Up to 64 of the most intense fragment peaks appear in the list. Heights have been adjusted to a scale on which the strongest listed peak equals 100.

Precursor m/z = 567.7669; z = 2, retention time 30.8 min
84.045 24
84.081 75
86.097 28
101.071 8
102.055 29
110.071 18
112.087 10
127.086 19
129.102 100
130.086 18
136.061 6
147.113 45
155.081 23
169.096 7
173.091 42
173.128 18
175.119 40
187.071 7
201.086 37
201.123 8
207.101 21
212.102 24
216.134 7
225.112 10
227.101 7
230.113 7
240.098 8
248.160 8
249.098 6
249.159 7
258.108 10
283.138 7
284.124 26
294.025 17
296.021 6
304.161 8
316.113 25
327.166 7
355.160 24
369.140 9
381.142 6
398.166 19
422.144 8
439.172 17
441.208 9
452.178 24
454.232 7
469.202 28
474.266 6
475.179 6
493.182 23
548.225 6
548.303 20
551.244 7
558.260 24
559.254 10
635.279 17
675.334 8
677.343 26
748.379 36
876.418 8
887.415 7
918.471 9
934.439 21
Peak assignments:
y1 147.113
y2 248.160
y6 548.303
y7 677.343
y8 748.379
y10 934.439
b2 201.086
b3 316.113
y1-H2O 129.102
y1-NH3 130.086
b4-H2O 369.140
a2 173.091
precursor-NH3^2 559.254
AAS-H2O internal 212.102
AAS internal 230.113
DAA internal 258.108
immonium E-H2O 84.045
immonium K-NH3 84.081
immonium E 102.055
Call: AEDAAEAASATK - near certain, 99%
Formula: C45H75N13O21 | Precursor mass error: -0.7 ppm | Intensity explained: 49% | Source protein: PNMA family member 6F (PNMA6F, A0A1D5QUE0) | Location: 462-473

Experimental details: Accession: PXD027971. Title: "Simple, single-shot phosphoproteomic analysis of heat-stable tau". Organisms in this study: Macaca mulatta and Rattus norvegicus. Sample conditions: material: dorsolateral prefrontal cortex; time: 19.5 years of age; age group: aged, low tau phosphorylation; extract: heat-stable fraction, total lysate (unenriched). Cleaved with trypsin. The spectra were recorded on Q Exactive.